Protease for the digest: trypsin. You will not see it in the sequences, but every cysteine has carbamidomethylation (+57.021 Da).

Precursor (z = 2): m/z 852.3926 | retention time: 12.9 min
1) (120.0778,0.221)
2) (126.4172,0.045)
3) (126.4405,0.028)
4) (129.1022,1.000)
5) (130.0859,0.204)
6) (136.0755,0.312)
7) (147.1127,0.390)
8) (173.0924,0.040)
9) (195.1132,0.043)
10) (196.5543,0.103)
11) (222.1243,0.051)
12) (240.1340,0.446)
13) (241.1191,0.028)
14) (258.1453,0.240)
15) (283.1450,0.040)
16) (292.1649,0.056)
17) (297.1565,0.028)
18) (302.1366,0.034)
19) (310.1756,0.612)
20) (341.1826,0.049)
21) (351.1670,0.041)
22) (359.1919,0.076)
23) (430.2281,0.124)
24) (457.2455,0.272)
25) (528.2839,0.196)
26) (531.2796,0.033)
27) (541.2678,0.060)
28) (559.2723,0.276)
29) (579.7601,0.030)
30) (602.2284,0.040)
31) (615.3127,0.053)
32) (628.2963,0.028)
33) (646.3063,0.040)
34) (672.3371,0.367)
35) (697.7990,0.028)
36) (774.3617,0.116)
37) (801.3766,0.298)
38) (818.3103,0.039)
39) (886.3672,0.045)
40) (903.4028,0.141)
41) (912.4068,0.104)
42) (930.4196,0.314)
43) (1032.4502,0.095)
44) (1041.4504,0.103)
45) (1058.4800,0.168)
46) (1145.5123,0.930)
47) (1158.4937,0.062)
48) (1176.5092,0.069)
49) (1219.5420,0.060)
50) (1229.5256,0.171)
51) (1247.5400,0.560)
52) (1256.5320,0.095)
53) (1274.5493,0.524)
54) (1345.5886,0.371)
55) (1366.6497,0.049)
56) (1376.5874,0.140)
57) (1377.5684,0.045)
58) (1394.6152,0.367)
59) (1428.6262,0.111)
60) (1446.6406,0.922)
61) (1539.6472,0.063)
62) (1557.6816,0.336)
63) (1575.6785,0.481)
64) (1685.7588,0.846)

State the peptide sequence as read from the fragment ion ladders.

Converting the precursor at m/z 852.3926 (2+) to neutral mass gives 1702.771 Da.

y ladder, read from the C-terminal end, beginning with water plus a proton (19.018):
y1 147.1127: +128.0949 = K
y2 310.1756: +163.0629 = Y
y3 457.2455: +147.0699 = F
y4 528.2839: +71.0384 = A
y5 615.3127: +87.0288 = S
y6 672.3371: +57.0244 = G
y7 801.3766: +129.0395 = E
y8 930.4196: +129.0430 = E
y9 1058.4800: +128.0604 = Q
y10 1145.5123: +87.0323 = S
y11 1274.5493: +129.0370 = E
y12 1345.5886: +71.0393 = A
y13 1446.6406: +101.0520 = T
y14 1575.6785: +129.0379 = E
The whole peptide (MH+) lies 128.10 above the last y ion, matching K

b ladder, starting at 1.007 for a proton, read from the N-terminus:
b2 258.1453: +257.1380 = maybe E + K, or R + T; order not shown
b3 359.1919: +101.0466 = T
b4 430.2281: +71.0362 = A
b5 559.2723: +129.0442 = E
b6 646.3063: +87.0340 = S
b7 774.3617: +128.0554 = Q
b8 903.4028: +129.0411 = E
b9 1032.4502: +129.0474 = E
b11 1176.5092: +144.0590 = maybe G + S; order not shown
b12 1247.5400: +71.0308 = A
b13 1394.6152: +147.0752 = F
b14 1557.6816: +163.0664 = Y
Gap from the last b ion to MH+ - H2O: 128.09 = K

The peptide assignment is KETAESQEEGSAFYK, for which the calculated mass is 1702.769 Da.

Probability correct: 0.99
Annotation:
147.1127	y1
310.1756	y2
457.2455	y3
528.2839	y4
615.3127	y5
672.3371	y6
801.3766	y7
930.4196	y8
1058.4800	y9
1145.5123	y10
1274.5493	y11
1345.5886	y12
1446.6406	y13
1575.6785	y14
258.1453	b2
359.1919	b3
430.2281	b4
559.2723	b5
646.3063	b6
774.3617	b7
903.4028	b8
1032.4502	b9
1176.5092	b11
1247.5400	b12
1394.6152	b13
697.7990	b13(2+)
1557.6816	b14
129.1022	y1-H2O
130.0859	y1-NH3
292.1649	y2-H2O
912.4068	y8-H2O
1041.4504	y9-NH3
1256.5320	y11-H2O
1428.6262	y13-H2O
240.1340	b2-H2O
241.1191	b2-NH3
341.1826	b3-H2O
541.2678	b5-H2O
628.2963	b6-H2O
1158.4937	b11-H2O
1229.5256	b12-H2O
1376.5874	b13-H2O
1377.5684	b13-NH3
1539.6472	b14-H2O
531.2796	a5
1219.5420	a12
173.0924	TA internal
302.1366	ETA internal
136.0755	imm Y